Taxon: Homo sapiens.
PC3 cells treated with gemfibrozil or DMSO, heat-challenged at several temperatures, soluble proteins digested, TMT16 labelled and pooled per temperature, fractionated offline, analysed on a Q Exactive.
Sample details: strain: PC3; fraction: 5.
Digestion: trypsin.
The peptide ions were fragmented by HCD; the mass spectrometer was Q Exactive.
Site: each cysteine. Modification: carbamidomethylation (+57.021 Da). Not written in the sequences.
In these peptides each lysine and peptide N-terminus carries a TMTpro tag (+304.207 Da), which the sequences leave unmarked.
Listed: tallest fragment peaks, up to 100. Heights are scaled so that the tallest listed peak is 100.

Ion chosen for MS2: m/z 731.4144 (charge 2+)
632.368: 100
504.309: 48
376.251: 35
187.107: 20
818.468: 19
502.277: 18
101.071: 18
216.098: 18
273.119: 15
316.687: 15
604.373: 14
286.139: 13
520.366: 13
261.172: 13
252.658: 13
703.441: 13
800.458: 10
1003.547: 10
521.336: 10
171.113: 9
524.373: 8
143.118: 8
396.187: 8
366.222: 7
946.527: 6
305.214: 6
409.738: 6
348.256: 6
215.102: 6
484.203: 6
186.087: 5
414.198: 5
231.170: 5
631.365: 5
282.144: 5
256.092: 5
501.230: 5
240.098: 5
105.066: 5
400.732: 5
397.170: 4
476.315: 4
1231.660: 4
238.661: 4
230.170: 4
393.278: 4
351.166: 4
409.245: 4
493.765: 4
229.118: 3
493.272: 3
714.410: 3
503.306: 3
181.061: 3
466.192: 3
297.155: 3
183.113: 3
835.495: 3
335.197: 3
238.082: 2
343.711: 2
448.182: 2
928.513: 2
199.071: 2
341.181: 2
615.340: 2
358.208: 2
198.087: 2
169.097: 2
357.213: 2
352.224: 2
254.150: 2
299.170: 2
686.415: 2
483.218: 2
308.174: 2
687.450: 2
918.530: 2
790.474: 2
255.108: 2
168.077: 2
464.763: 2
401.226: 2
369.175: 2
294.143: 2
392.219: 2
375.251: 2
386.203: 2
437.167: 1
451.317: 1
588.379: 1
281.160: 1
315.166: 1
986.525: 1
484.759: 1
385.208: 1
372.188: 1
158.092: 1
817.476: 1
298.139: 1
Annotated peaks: 101.07: immonium Q, 231.17: y2, 255.11: SQG-H2O internal, 273.12: SQG internal, 286.14: GLD internal, 297.16: QVS-H2O internal, 299.17: QGL internal, 305.21: tag ion, 315.17: QVS internal, 348.26: a1, 372.19: VSQG internal, 376.25: b1, 385.21: GLDV internal, 386.20: SQGL internal, 414.20: QGLD internal, 476.32: a2, 504.31: b2, 604.37: a3, 615.34: b3-NH3, 632.37: b3, 714.41: b4-NH3, 790.47: a5, 800.46: b5-H2O, 818.47: b5, 918.53: a6, 928.51: b6-H2O, 946.53: b6, 986.53: b7-NH3, 1003.55: b7, 1231.66: b9
Best match: AQQVSQGLDVL (99%)
Mods: only the fixed ones
Chemical formula: C57[13C]7H109N15[15N]2O21
Error: -1.2 ppm
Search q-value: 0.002
Species: Homo sapiens
Peptide ends: one end was not made by the enzyme
Residues whose order the peaks leave open: V4-S5, L8-D9, V10-L11